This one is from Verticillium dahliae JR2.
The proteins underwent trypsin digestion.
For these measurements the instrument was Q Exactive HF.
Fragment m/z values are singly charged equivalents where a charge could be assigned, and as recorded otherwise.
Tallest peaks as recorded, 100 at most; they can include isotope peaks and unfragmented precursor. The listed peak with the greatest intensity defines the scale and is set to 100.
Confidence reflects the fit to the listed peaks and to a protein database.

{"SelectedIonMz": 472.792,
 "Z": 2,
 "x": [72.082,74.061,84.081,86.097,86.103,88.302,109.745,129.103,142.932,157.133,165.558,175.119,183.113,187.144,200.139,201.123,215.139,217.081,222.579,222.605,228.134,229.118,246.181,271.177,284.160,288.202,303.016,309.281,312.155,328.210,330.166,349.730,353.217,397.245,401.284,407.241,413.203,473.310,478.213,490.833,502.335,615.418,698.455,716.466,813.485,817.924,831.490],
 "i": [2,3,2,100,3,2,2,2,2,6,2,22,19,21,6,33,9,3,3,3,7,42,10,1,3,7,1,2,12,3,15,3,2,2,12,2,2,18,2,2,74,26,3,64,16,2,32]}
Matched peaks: 175.119 y1 +R, 288.202 y2 +L, 401.284 y3 +L, 502.335 y4 +T, 615.418 y5 +L, 716.466 y6 +T, 831.490 y7 +D, 229.118 b2 +LD, 330.166 b3 +T, 271.177 y2-17, 698.455 y6-18, 349.730 y6-18^2, 813.485 y7-18, 407.241 y7-18^2, 312.155 b3-18, 201.123 a2, 187.144 TL-28 internal, 215.139 TL internal, 217.081 DT internal, 74.061 imm. T, 86.097 imm. L/I
Hits:
  LDTLTLLR (almost certain, 99%)
Formula: C42H77N11O13 | Monoisotopic mass: 943.5702 Da | Bonds covered: 7 of 7 | Measured neutral mass: 943.569 Da